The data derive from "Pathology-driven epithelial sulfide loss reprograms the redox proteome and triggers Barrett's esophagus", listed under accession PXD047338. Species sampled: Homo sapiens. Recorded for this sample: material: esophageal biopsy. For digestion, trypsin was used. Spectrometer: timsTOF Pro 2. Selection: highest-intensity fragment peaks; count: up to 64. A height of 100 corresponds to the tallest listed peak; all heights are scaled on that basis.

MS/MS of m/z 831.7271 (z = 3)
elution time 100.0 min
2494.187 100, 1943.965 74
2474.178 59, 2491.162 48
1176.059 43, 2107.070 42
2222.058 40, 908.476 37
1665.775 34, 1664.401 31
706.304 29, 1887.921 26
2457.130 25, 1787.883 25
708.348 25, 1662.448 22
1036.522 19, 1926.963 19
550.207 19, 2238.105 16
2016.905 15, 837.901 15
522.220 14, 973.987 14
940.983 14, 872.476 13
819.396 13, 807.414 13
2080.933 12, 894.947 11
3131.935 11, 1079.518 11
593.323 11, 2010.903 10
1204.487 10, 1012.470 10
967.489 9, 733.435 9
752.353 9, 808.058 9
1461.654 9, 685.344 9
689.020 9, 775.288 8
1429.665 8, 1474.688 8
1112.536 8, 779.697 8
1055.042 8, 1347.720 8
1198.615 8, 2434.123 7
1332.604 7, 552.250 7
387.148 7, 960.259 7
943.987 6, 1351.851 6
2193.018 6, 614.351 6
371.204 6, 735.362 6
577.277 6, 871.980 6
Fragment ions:
593.323,y5
708.348,y6 +D
807.414,y7 +V
908.476,y8 +T
1036.522,y9 +Q
837.901,y14 2+
1787.883,y15 +I
943.987,y16 2+ +V
1943.965,y17 +G
2107.070,y18 +Y
2222.058,y19 +D
1176.059,y20 2+ +E
387.148,b4
550.207,b5 +Y
706.304,b7 +GV
819.396,b8 +I
1926.963,y17-NH3
522.220,a5
Shortlist:
* AAEDYGVIKTDM[+15.9949]FQTVDLFEGK | very strong
Mods: oxidation on M12
Precursor mass error: -7.5 ppm
Bond coverage: 12 of 21
Species: Homo sapiens
Observed mass: 2492.159 Da
Stretches of unproven order: K9-F13, L18-K22